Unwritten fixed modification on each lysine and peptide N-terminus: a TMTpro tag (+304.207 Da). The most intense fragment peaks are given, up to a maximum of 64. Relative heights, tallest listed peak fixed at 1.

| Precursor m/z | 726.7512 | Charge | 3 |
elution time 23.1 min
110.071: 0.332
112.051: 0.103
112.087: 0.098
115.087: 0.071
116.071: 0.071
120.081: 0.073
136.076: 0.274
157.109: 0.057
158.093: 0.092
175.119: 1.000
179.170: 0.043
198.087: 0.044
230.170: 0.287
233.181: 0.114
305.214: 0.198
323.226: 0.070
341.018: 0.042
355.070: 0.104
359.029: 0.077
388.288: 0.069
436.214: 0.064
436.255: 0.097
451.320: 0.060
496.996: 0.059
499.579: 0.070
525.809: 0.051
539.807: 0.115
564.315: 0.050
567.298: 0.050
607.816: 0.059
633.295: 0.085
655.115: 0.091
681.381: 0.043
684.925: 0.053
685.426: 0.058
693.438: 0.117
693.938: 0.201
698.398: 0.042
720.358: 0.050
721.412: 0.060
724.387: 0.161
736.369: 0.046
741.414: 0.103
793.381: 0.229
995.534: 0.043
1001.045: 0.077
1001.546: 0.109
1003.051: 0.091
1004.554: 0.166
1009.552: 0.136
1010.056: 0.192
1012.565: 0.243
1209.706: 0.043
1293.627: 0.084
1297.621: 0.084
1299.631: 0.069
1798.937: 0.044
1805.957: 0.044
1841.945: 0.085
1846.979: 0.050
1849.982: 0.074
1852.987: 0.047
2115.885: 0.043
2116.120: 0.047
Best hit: MQNDVKLPQGQRR
How sure: highly likely, 90%
Modifications: only the fixed ones | Elemental formula: C80[13C]14H162N26[15N]4O26S | Theoretical neutral mass: 2177.2348 Da | Precursor mass error: -1.4 ppm | Share of listed intensity explained: 34% | Precursor neutral mass: 2177.232 Da
Explained peaks:
110.071: 0.332 = ?
112.051: 0.103 = ?
112.087: 0.098 = immonium R-NH3
115.087: 0.071 = ?
116.071: 0.071 = ?
120.081: 0.073 = ?
136.076: 0.274 = ?
157.109: 0.057 = y1-H2O
158.093: 0.092 = y1-NH3
175.119: 1.000 = y1
179.170: 0.043 = ?
198.087: 0.044 = ?
230.170: 0.287 = ?
233.181: 0.114 = ?
305.214: 0.198 = cleaved tag
323.226: 0.070 = ?
341.018: 0.042 = ?
355.070: 0.104 = ?
359.029: 0.077 = ?
388.288: 0.069 = ?
436.214: 0.064 = ?
436.255: 0.097 = b1
451.320: 0.060 = ?
496.996: 0.059 = ?
499.579: 0.070 = ?
525.809: 0.051 = ?
539.807: 0.115 = ?
564.315: 0.050 = b2
567.298: 0.050 = internal PQGQR
607.816: 0.059 = ?
633.295: 0.085 = ?
655.115: 0.091 = ?
681.381: 0.043 = ?
684.925: 0.053 = y9-NH3^2
685.426: 0.058 = y9-NH3^2+i
693.438: 0.117 = y9^2
693.938: 0.201 = ?
698.398: 0.042 = ?
720.358: 0.050 = ?
721.412: 0.060 = ?
724.387: 0.161 = y6-NH3
736.369: 0.046 = ?
741.414: 0.103 = y6
793.381: 0.229 = b4
995.534: 0.043 = ?
1001.045: 0.077 = ?
1001.546: 0.109 = ?
1003.051: 0.091 = ?
1004.554: 0.166 = ?
1009.552: 0.136 = ?
1010.056: 0.192 = ?
1012.565: 0.243 = ?
1209.706: 0.043 = ?
1293.627: 0.084 = ?
1297.621: 0.084 = ?
1299.631: 0.069 = ?
1798.937: 0.044 = ?
1805.957: 0.044 = ?
1841.945: 0.085 = ?
1846.979: 0.050 = ?
1849.982: 0.074 = ?
1852.987: 0.047 = ?
2115.885: 0.043 = ?
2116.120: 0.047 = ?

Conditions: Sample species: Homo sapiens. Sample conditions: strain: LNCaP; material: nuclear lysate. The sample was digested using trypsin. Acquisition details: instrument Orbitrap Exploris 480, fragmentation HCD.